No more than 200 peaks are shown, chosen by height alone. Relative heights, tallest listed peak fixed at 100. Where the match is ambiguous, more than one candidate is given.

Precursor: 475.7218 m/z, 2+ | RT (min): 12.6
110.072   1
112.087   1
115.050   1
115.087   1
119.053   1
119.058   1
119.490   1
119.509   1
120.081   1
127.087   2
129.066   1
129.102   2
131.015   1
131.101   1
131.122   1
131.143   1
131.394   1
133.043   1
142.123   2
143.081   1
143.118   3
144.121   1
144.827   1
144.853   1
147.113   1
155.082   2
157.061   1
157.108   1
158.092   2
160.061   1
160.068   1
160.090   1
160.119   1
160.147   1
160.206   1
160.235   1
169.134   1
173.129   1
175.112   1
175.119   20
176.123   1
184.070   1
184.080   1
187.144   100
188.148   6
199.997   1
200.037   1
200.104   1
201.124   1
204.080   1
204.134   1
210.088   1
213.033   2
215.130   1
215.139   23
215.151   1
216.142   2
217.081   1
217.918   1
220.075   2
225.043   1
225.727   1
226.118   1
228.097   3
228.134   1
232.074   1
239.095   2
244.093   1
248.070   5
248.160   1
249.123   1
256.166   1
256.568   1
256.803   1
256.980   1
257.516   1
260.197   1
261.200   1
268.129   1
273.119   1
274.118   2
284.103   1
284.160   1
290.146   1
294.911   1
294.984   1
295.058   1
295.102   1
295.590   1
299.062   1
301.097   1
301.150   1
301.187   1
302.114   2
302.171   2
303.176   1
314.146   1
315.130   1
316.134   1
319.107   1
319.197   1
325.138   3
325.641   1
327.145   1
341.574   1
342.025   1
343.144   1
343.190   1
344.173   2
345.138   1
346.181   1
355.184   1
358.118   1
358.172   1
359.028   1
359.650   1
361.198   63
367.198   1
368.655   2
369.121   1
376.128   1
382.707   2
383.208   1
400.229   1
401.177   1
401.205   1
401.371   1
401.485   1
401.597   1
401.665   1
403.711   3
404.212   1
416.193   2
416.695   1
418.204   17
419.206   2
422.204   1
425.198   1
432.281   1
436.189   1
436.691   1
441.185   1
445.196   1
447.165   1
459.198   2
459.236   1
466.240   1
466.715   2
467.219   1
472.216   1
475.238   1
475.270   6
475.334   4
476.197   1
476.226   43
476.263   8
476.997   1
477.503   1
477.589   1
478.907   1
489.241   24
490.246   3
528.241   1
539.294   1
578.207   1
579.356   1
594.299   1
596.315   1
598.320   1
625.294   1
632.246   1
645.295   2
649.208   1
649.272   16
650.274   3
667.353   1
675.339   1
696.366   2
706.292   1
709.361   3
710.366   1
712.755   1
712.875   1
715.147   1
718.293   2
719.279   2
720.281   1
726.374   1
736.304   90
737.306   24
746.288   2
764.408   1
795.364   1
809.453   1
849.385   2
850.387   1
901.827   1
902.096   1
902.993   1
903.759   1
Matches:
  TLSC(cam)AGADR, 99%
PTMs: carbamidomethylation on C4
Molecular formula: C36H63N13O15S
Precursor error: +0.3 ppm
Share of listed intensity explained: 61%
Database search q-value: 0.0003
From protein: 60s ribosomal protein l10 (A0A0F7SYR7)
Protein positions: 102-110
Residues the ladder does not order: G6-A7
Marked peaks:
  112.087 imm. R-NH3
  129.066 internal AG
  133.043 imm. C(cam)
  157.108 y1-H2O
  158.092 y1-NH3
  173.129 internal LS-CO
  175.119 y1
  176.123 y1 isotope
  187.144 a2
  188.148 a2 isotope
  200.104 internal AGA
  201.124 internal LS
  204.080 internal C(cam)A-CO
  215.139 b2
  216.142 b2 isotope
  220.075 internal SC(cam)-CO
  232.074 internal C(cam)A
  244.093 internal GAD
  248.070 internal SC(cam)
  273.119 y2-NH3
  284.160 b3-H2O
  290.146 y2
  301.097 internal SC(cam)A-H2O
  302.171 b3
  303.176 b3 isotope
  315.130 internal AGAD
  319.107 internal SC(cam)A
  325.138 y6²⁺
  325.641 y6²⁺ isotope
  359.650 y7-H2O²⁺
  368.655 y7²⁺
  376.128 internal SC(cam)AG
  401.177 y4-NH3
  416.193 y8-H2O²⁺
  416.695 y8-H2O²⁺ isotope
  418.204 y4
  419.206 y4 isotope
  425.198 y8²⁺
  466.715 prec-H2O²⁺
  467.219 prec-H2O²⁺ isotope
  472.216 y5-NH3
  489.241 y5
  490.246 y5 isotope
  632.246 y6-NH3
  649.272 y6
  650.274 y6 isotope
  718.293 y7-H2O
  719.279 y7-NH3
  720.281 y7-NH3 isotope
  736.304 y7
  737.306 y7 isotope
  849.385 y8
  850.387 y8 isotope

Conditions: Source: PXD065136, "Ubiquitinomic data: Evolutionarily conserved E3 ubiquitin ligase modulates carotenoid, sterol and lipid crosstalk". Sampled organism(s): Phaffia rhodozyma. Experimental condition: strain: CBS 6938; genotype: wild type; material: cells; time: 12 h culture; extract: K-ε-GG ubiquitin remnant peptide enrichment. Protease used: trypsin. Spectra from Q Exactive HF-X, fragmentation method HCD.